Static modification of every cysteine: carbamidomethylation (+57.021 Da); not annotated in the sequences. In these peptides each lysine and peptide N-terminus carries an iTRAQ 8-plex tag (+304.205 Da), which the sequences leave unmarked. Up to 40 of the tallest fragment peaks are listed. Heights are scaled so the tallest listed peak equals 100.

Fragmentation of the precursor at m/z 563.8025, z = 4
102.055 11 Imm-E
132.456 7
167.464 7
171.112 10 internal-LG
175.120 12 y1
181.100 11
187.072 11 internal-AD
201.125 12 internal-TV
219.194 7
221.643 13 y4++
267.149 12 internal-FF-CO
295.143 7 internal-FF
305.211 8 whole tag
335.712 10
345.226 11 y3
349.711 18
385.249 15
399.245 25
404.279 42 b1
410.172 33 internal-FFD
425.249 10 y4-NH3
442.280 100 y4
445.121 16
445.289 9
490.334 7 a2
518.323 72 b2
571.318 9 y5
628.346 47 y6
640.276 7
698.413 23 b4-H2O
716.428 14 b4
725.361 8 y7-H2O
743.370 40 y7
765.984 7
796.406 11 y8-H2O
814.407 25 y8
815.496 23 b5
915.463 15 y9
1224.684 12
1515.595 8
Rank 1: VNPTVFFDITADGEPLGR
Probability correct: 99%
Also possible: none found
Elemental formula: C95[13C]7H158N25[15N]O31
Precursor mass error: +0.8 ppm
Backbone bonds with an ion: 12 of 17

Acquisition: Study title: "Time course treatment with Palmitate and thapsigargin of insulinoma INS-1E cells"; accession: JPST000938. Taxonomy: Rattus rattus. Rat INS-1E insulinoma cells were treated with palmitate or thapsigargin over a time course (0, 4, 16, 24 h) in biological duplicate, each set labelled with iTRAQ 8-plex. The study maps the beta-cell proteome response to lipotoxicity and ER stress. Sample details: material: INS-1E insulinoma cells; strain: INS-1E. Digestion enzyme: trypsin. Instrument and fragmentation method: LTQ Orbitrap Velos, HCD.